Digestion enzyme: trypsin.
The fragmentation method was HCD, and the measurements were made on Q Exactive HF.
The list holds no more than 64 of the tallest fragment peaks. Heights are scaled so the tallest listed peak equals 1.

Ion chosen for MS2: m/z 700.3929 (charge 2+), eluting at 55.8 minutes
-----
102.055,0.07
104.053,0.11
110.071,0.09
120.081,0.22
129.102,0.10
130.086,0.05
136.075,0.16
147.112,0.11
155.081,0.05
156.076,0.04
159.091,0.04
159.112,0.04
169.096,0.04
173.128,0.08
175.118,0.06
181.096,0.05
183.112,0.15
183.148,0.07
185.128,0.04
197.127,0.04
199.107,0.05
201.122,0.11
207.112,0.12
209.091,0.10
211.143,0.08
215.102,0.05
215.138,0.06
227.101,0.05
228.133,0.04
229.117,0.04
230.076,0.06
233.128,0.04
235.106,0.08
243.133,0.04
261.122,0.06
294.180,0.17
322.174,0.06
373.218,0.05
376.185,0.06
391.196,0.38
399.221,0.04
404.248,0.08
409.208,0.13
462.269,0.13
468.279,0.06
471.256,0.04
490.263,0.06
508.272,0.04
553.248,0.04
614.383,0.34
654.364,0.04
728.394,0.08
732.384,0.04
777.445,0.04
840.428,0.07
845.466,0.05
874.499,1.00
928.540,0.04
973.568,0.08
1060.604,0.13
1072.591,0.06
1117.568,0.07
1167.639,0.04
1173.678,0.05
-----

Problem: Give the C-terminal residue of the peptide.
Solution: K, lysine.

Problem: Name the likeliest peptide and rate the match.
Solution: EPISVPYPLTGVK (99%)

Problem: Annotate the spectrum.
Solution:
* 147.112 = y1
* 404.248 = y4
* 614.383 = y6
* 777.445 = y7
* 874.499 = y8
* 973.568 = y9
* 1060.604 = y10
* 1173.678 = y11
* 227.101 = b2
* 129.102 = y1-H2O
* 130.086 = y1-NH3
* 209.091 = b2-H2O
* 322.174 = b3-H2O
* 409.208 = b4-H2O
* 508.272 = b5-H2O
* 102.055 = a1
* 199.107 = a2
* 173.128 = int IS-CO
* 183.112 = int IS-H2O
* 183.148 = int PI-CO
* 197.127 = int VP
* 201.122 = int IS
* 211.143 = int PI
* 215.138 = int LT
* 233.128 = int PY-CO
* 261.122 = int PY
* 468.279 = int PLTGV
* 471.256 = int PYPL
* 136.075 = Imm-Y

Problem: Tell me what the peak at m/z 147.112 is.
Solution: The signal at m/z 147.112 is annotated y1: the last residue (K), charge 1+.

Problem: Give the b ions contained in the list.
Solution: b2.

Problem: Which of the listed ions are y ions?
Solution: y1, y4, y6, y7, y8, y9, y10 and y11.

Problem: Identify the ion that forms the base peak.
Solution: m/z 874.499: y8, the last 8 residues (PYPLTGVK), charge 1+.